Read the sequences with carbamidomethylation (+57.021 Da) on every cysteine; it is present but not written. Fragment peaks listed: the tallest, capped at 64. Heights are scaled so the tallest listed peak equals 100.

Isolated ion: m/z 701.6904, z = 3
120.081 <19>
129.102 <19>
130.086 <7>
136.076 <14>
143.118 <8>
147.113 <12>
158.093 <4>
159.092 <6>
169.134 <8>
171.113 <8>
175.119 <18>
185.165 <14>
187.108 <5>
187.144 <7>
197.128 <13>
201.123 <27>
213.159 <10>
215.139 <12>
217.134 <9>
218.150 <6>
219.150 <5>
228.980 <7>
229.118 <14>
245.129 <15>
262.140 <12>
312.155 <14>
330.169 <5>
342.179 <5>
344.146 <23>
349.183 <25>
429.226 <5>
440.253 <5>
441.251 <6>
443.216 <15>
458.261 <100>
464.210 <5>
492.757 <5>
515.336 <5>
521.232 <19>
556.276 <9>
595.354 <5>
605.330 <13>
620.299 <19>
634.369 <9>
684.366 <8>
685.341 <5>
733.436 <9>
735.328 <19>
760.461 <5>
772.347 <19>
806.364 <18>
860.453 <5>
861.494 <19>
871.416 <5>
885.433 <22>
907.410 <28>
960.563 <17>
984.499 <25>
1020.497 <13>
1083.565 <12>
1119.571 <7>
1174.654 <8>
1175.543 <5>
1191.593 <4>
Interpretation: LGEKDNDIVVITADVGDSSR
Certainty: secure
Molecular formula: C87H147N25O35
Precursor error: +0.1 ppm
Intensity explained: 35%
Assignments: 143.12 is a2; 158.09 is y1-NH3; 171.11 is b2; 175.12 is y1; 349.18 is y3; 443.22 is b8++; 464.21 is y4; 492.76 is b9++; 521.23 is y5; 620.30 is y6; 735.33 is y7; 772.35 is b7; 806.36 is y8; 885.43 is b8; 907.41 is y9; 984.50 is b9; 1020.50 is y10; 1083.57 is b10; 1119.57 is y11

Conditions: The sample: organism: Metallosphaera javensis; material: whole cells; treatment: none (host monoculture). Enzyme: trypsin. The peptide ions were fragmented by HCD; the mass spectrometer was Orbitrap Exploris 480.